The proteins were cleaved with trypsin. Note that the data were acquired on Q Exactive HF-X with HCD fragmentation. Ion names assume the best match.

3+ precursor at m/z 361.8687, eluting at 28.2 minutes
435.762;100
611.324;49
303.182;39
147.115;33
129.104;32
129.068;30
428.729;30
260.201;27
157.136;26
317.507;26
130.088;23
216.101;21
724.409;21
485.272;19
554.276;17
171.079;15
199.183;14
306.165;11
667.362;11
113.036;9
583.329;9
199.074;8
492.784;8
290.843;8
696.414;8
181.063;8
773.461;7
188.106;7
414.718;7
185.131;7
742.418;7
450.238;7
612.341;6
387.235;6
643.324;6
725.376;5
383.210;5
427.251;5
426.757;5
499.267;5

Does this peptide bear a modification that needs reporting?
None.

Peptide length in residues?
A total of 10 residues.

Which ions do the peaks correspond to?
147.115 → y1 +K
499.267 → y4 +HTN
414.718 → y7 2+ +SEL
450.238 → y8 2+ +A
185.131 → b2 +AL
129.104 → y1-H2O
130.088 → y1-NH3
157.136 → a2

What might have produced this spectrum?
1) ALASELHTNK | confident

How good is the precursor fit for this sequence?
We calculate m/z 361.8646, so the error is +11.3 ppm.